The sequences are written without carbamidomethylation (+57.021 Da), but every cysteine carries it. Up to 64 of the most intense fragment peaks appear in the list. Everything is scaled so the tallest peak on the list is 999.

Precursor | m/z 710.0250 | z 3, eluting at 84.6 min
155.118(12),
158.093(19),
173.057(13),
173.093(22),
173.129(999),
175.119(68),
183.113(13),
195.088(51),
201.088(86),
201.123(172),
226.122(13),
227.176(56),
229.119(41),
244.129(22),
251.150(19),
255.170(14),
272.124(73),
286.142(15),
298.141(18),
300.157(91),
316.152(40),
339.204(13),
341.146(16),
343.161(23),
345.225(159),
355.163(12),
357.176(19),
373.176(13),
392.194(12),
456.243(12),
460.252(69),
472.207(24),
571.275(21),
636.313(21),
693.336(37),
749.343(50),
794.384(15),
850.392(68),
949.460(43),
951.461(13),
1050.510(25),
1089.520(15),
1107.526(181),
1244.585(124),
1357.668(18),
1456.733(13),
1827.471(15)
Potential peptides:
1. SLDGVAEVIHGTVTSSDDLGR | secure
PTMs: none | Chemical formula: C88H146N26O35 | Calculated mass: 2127.0444 Da | Precursor error: +4.1 ppm | Share of listed intensity explained: 89% | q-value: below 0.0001 | Residues the ladder does not order: S1-L2, V5-E7, S15-D17, L19-G20
Peak labels:
| m/z | ion |
|---|---|
| 173.13 | a2 |
| 1107.53 | y11 |
| 201.12 | b2 |
| 345.23 | y3 |
| 1244.59 | y12 |
| 300.16 | int VAE |
| 201.09 | int AE |
| 272.12 | int DGV |
| 460.25 | y4 |
| 850.39 | y8 |
| 175.12 | y1 |
| 195.09 | int HG |
| 749.34 | y7 |
| 949.46 | y9 |
| 229.12 | int LD |
| 316.15 | b3 |
| 1050.51 | y10 |
| 343.16 | int DGVA |
| 173.09 | int AE-CO |
| 251.15 | int IH |
| 357.18 | int GVAE |
| 158.09 | y1-NH3 |
| 1357.67 | y13 |
| 298.14 | b3-H2O |
| 286.14 | int LDG |
| 1089.52 | y11-H2O |
| 173.06 | int DG |
| 373.18 | b4 |
| 1456.73 | y14 |
| 183.11 | b2-H2O |
| 355.16 | b4-H2O |

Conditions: The specimen is from Microbacterium sp. LEw-1055. Recorded for this sample: strain: Viu22. Proteolytic enzyme: trypsin. Acquired on Q Exactive HF.